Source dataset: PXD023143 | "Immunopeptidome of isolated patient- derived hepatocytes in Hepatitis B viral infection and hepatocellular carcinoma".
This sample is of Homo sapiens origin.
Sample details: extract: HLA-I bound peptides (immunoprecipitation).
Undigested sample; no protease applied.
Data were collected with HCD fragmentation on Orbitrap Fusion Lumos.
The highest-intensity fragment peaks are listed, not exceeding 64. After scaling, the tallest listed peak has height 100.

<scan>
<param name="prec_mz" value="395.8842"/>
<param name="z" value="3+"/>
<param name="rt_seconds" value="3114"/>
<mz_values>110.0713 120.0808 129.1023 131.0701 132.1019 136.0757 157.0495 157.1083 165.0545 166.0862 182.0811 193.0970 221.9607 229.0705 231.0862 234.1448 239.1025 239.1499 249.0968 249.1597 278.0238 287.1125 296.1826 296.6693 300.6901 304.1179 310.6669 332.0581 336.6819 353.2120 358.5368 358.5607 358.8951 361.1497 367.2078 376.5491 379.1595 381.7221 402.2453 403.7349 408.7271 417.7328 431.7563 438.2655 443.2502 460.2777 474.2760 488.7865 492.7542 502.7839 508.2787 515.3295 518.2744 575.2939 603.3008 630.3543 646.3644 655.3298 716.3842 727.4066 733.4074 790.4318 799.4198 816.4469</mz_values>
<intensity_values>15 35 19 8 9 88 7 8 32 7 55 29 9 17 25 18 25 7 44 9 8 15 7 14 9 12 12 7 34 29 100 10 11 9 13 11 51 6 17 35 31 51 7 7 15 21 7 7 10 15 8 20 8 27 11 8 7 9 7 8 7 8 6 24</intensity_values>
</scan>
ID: RRSGYITIGY
ID confidence: near certain
Modified residues: none
Calculated mass: 1184.6302 Da
Bond coverage: 6 of 9
Protein match: BTB/POZ domain-containing protein KCTD12 (KCTD12, Q96CX2)
Species: Homo sapiens
Neutral mass: 1184.631 Da
Stretches of unproven order: S3-Y5
Annotation:
| m/z | ion |
|---|---|
| 136.0757 | Imm-Y |
| 157.1083 | b2^2 |
| 182.0811 | y1 |
| 239.1025 | y2 |
| 296.1826 | b2-NH3 |
| 310.6669 | b5^2 |
| 367.2078 | b6^2 |
| 408.7271 | b7-H2O^2 |
| 417.7328 | b7^2 |
| 474.2760 | b8^2 |
| 502.7839 | b9^2 |
| 603.3008 | b5-NH3 |
| 716.3842 | b6-NH3 |
| 733.4074 | b6 |
| 816.4469 | b7-H2O |
Likely co-fragmented peptide: RRFPDLNRL/3 at m/z 396.23, with y1 132.1019, y3 402.2453, b3 460.2777, y4 515.3295, y5 630.3543, y6 727.4066